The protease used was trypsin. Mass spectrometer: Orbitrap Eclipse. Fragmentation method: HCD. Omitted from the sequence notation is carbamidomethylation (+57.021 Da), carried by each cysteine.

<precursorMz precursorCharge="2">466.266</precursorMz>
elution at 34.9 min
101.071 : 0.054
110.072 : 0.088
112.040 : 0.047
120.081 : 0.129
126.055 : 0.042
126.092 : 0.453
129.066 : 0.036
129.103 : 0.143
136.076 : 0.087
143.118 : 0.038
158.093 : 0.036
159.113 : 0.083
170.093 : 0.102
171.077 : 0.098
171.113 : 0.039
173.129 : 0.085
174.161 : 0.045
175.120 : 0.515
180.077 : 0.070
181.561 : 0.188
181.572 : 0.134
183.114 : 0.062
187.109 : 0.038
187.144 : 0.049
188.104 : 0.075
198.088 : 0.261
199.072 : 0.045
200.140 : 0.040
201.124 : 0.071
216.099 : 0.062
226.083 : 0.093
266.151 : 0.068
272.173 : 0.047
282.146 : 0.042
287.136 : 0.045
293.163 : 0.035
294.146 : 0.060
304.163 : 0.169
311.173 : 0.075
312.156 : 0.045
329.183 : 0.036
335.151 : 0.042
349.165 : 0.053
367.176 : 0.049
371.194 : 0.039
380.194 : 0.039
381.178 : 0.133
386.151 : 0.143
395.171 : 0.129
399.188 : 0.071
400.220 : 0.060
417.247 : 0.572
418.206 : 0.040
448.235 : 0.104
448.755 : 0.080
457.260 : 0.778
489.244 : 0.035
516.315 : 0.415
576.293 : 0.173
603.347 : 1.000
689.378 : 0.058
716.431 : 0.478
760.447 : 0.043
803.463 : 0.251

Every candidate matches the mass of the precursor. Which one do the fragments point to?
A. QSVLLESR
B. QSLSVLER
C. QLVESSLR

B; QSLSVLER.

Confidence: near certain
Peak assignments: 175.12 -> y1, 304.16 -> y2, 417.25 -> y3, 516.32 -> y4, 603.35 -> y5, 716.43 -> y6, 803.46 -> y7, 216.10 -> b2, 329.18 -> b3, 158.09 -> y1-NH3, 287.14 -> y2-NH3, 400.22 -> y3-NH3, 198.09 -> b2-H2O, 199.07 -> b2-NH3, 311.17 -> b3-H2O, 312.16 -> b3-NH3, 399.19 -> b4-NH3, 101.07 -> a1, 188.10 -> a2, 457.26 -> precursor-H2O++, 159.11 -> internal SV-CO, 173.13 -> internal SL-CO, 183.11 -> internal SL-H2O, 187.11 -> internal SV, 201.12 -> internal SL